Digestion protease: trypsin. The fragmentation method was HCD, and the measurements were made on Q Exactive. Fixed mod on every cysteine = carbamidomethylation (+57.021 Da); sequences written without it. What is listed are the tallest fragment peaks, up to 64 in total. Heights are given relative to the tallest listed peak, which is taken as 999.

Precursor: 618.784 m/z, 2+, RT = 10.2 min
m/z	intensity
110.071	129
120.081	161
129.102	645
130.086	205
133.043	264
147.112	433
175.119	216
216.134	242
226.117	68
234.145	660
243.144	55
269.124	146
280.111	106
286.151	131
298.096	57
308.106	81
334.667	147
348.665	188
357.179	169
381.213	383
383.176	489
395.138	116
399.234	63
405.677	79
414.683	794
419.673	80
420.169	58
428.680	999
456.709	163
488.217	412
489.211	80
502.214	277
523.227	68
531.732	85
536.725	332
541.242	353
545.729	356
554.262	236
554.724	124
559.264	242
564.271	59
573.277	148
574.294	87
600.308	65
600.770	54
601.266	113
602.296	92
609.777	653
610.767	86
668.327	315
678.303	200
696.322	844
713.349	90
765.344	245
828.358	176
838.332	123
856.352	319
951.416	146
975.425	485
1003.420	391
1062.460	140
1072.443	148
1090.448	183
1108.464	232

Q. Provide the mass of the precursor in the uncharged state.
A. The value is 1235.553 Da, the product of (m/z − 1.00728) and 2.

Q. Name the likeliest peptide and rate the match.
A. ERICHCFSK (very high)

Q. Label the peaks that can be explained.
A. 110.071 (Imm-H); 120.081 (Imm-F); 129.102 (y1-18); 130.086 (y1-17); 133.043 (Imm-C(cam)); 147.112 (y1); 216.134 (y2-18); 234.145 (y2); 269.124 (b2-17); 280.111 (int. CF-28); 286.151 (b2); 298.096 (int. CH); 308.106 (int. CF); 348.665 (b5^2); 381.213 (y3); 395.138 (int. CFS); 399.234 (b3); 419.673 (y6^2); 420.169 (b6-17^2); 428.680 (b6^2); 502.214 (b7^2); 523.227 (y4-18); 536.725 (b8-18^2); 541.242 (y4); 545.729 (b8^2); 554.262 (y8^2); 559.264 (b4); 609.777 (precursor-18^2); 668.327 (a5); 678.303 (y5); 696.322 (b5); 828.358 (a6); 838.332 (y6); 856.352 (b6); 951.416 (y7); 975.425 (a7); 1003.420 (b7); 1062.460 (a8); 1072.443 (b8-18); 1090.448 (b8)

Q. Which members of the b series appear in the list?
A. b2, b3, b4, b5, b6, b7 and b8.

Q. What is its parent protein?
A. DnaJ homolog subfamily C member 3 (DNAJC3, Q13217), residues 310 to 318.

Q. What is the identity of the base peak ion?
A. m/z 428.680 is identified as b6^2, representing the first 6 residues (ERICHC), charge 2+.

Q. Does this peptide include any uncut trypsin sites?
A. 1 missed, following R2.